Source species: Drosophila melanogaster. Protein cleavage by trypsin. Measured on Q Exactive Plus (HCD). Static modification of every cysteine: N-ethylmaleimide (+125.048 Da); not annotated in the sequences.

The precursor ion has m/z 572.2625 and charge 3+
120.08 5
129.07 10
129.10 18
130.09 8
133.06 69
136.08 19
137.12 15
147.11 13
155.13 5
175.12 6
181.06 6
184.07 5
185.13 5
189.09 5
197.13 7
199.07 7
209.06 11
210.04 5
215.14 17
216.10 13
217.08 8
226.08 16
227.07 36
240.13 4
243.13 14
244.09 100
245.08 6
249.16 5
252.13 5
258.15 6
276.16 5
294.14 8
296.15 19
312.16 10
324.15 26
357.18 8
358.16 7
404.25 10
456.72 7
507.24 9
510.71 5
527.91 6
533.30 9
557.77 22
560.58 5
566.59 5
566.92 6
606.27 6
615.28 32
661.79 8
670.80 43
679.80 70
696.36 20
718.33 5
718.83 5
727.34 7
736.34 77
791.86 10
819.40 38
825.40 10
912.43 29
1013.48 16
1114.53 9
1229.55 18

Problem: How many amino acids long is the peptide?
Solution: The peptide is 14 residues long.

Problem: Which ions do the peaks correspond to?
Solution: 147.11 -> y1 +K | 276.16 -> y2 +E | 404.25 -> y3 +K | 533.30 -> y4 +E | 696.36 -> y5 +Y | 825.40 -> y6 +E | 912.43 -> y7 +S | 456.72 -> y7^2 | 1013.48 -> y8 +T | 507.24 -> y8^2 | 1114.53 -> y9 +T | 557.77 -> y9^2 | 1229.55 -> y10 +D | 615.28 -> y10^2 | 679.80 -> y11^2 +E | 736.34 -> y12^2 +I | 244.09 -> b2 +DQ | 357.18 -> b3 +I | 129.10 -> y1-H2O | 130.09 -> y1-NH3 | 258.15 -> y2-H2O | 606.27 -> y10-H2O^2 | 670.80 -> y11-H2O^2 | 727.34 -> y12-H2O^2 | 791.86 -> y13-NH3^2 | 226.08 -> b2-H2O | 227.07 -> b2-NH3 | 216.10 -> a2 | 566.59 -> parent-NH3^3 | 189.09 -> int TS | 199.07 -> int DT-H2O | 215.14 -> int IE-CO | 217.08 -> int DT | 243.13 -> int IE | 245.08 -> int ED | 358.16 -> int IED | 136.08 -> immonium Y | 566.92 -> parent-NH3^3 iso1

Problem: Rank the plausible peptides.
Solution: DQIEDTTSEYEKEK
Reliability: confident, 99%

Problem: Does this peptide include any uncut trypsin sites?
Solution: The missed-cleavage count is 1, with no cut after K12.